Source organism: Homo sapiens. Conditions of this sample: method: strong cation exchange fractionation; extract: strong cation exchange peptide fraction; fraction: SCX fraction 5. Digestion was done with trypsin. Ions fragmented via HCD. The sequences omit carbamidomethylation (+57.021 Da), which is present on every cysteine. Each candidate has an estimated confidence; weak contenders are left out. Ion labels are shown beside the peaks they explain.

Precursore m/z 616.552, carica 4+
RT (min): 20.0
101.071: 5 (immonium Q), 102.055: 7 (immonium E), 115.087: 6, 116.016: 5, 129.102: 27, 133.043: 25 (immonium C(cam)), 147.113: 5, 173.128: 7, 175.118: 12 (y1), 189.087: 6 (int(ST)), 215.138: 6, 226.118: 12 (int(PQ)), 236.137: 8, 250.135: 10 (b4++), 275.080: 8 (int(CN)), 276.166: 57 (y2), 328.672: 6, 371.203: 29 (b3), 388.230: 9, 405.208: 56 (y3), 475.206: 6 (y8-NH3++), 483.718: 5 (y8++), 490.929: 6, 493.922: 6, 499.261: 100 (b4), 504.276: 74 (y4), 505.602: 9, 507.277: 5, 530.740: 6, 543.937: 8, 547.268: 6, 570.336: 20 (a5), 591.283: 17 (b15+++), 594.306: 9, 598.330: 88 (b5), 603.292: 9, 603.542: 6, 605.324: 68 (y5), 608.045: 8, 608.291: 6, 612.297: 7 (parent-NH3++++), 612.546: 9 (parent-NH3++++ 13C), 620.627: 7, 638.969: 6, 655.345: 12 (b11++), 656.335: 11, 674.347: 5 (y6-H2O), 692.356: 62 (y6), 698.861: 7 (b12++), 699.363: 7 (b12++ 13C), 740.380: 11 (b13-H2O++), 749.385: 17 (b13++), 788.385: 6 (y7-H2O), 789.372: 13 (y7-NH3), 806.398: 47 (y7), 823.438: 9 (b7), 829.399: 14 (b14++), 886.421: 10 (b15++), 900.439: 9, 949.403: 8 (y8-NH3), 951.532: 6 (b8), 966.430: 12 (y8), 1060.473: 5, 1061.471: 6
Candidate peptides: {"RVDQVPQKKDDSTCNSTVETR": 0.99}
Modifications: only the fixed ones
Elemental formula: C98H167N33O39S
Explained intensity: 81%
Bond coverage: 15 of 20
Protein match: Sp110 nuclear body protein (SP110, Q9HB58)
Location: 314-334
Organism: Homo sapiens